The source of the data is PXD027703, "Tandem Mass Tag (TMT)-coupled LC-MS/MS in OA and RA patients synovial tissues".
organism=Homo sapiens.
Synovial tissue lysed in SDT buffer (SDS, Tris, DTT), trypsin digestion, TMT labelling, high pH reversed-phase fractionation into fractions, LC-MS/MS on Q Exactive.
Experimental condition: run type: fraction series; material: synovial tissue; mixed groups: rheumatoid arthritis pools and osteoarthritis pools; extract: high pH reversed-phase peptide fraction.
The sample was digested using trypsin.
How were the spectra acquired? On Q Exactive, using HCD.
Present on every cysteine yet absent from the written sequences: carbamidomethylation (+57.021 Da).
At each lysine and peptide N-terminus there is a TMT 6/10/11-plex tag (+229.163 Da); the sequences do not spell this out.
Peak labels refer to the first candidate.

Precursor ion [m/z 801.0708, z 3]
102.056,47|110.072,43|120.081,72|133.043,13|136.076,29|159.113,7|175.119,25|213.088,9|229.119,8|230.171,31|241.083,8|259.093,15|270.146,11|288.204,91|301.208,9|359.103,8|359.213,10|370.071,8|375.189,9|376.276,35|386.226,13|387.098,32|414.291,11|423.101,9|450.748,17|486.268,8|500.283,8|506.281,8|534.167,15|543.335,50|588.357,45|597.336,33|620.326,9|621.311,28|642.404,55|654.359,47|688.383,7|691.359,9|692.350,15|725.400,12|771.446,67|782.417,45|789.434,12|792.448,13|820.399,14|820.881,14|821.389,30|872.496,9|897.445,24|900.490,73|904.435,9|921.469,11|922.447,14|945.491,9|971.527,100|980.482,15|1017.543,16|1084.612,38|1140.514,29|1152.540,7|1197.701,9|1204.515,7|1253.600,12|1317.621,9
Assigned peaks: 102.056 is immonium E; 133.043 is immonium C(cam); 175.119 is y1; 213.088 is int(PD); 229.119 is int(EV); 230.171 is tag ion; 241.083 is int(EE-H2O); 259.093 is int(EE); 288.204 is y2; 301.208 is b1; 414.291 is b2; 423.101 is int(CM[Oxidation]D); 500.283 is y4; 543.335 is b3; 597.336 is y5; 642.404 is b4; 654.359 is y6; 725.400 is y7; 771.446 is b5; 782.417 is y8; 872.496 is a6; 897.445 is y9; 900.490 is b6; 971.527 is b7; 980.482 is y10-CH4SO; 1084.612 is b8; 1140.514 is y11-CH4SO; 1197.701 is b9; 1204.515 is y11; 1253.600 is y12-CH4SO
Candidate peptides:
1. ALEVEEALLCM[Oxidation]DGAGPPDLR (very strong)
Elemental formula: C99[13C]4H170N25[15N]O35S2
Precursor error: +1.6 ppm
Matched intensity: 60%
Bonds covered: 17 of 19
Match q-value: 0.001
From protein: Thymidine phosphorylase (TYMP, P19971)
Residues: 284-303
Organism: Homo sapiens
Precursor neutral mass: 2400.191 Da
Stretches of unproven order: C10-M11, P17-D18